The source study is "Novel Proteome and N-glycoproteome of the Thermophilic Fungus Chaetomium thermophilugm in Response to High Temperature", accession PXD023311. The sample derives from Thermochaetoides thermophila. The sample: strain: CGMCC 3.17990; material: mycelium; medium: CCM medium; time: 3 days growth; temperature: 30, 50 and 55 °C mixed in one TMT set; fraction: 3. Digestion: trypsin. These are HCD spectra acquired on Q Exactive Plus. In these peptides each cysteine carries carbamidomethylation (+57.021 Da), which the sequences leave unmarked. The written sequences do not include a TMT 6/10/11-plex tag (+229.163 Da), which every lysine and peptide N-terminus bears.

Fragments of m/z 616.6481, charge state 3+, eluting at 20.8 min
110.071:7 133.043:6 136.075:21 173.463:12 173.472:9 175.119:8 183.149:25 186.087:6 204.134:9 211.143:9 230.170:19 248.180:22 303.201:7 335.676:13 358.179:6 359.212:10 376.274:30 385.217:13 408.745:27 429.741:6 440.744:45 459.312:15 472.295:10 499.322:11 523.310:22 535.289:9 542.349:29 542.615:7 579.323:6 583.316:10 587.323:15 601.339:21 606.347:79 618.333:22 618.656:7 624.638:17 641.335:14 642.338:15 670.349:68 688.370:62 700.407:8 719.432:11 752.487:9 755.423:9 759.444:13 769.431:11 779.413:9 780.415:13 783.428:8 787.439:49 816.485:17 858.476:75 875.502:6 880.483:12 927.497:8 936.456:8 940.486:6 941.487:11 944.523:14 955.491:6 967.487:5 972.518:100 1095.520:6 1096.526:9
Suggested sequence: ELSGYEGEITDLHR (90%)
Molecular formula: C77[13C]4H127N20[15N]O28
Mass error: -2.1 ppm
Intensity explained: 9%
Bond coverage: 6 of 13
Protein: Isoleucine--tRNA ligase, cytoplasmic (CTHT_0007350, G0RYN8)
Neutral mass: 1846.922 Da
Peak identities: immonium H = 110.071, immonium Y = 136.075, y_1 = 175.119, whole tag = 230.170, b_1 = 359.212, b_2 = 472.295, y_5 = 641.335, b_5 = 779.413, y_8 = 940.486